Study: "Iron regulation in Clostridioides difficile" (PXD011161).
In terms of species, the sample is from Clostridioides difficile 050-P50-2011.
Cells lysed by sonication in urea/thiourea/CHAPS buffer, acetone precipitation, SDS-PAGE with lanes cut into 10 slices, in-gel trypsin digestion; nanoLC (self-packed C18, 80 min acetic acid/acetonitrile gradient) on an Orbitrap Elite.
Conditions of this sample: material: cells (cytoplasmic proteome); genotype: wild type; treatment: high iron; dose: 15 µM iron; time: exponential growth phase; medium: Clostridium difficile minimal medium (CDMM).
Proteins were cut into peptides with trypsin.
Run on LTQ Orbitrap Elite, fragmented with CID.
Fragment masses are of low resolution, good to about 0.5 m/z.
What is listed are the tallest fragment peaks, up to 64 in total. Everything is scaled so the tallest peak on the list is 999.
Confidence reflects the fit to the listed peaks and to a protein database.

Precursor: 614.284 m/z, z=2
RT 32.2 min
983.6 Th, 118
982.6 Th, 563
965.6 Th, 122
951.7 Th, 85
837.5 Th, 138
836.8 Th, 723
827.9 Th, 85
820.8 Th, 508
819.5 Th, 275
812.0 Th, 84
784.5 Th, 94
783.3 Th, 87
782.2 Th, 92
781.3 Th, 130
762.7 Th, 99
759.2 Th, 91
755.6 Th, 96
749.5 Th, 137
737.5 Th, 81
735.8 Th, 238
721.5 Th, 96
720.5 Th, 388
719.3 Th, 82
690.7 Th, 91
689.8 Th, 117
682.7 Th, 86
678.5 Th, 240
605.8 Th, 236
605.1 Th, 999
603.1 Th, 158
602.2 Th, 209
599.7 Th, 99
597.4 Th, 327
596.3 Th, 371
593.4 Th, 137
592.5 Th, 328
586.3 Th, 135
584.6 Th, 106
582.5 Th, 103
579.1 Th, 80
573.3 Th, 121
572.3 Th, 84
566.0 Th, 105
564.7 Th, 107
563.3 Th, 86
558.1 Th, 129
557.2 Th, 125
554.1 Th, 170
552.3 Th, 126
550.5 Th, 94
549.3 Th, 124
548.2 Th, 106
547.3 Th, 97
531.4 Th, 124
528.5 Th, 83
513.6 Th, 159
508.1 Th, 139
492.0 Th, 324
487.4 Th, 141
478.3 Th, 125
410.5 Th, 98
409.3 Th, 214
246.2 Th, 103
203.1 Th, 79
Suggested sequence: NMYVNM(ox)NVAR
Confidence: 0.95
Mods: oxidation on M6 | Chemical formula: C50H82N16O16S2 | Bonds covered: 3 of 9 | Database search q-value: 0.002 | Neutral mass: 1226.553 Da
Peak assignments: 720.5 (y6), 819.5 (y7 +V), 982.6 (y8 +Y), 492.0 (y8++), 409.3 (b3 +NMY), 246.2 (b2 or y2), 605.1 (p-H2O++), 721.5 (y6 iso1), 983.6 (y8 iso1)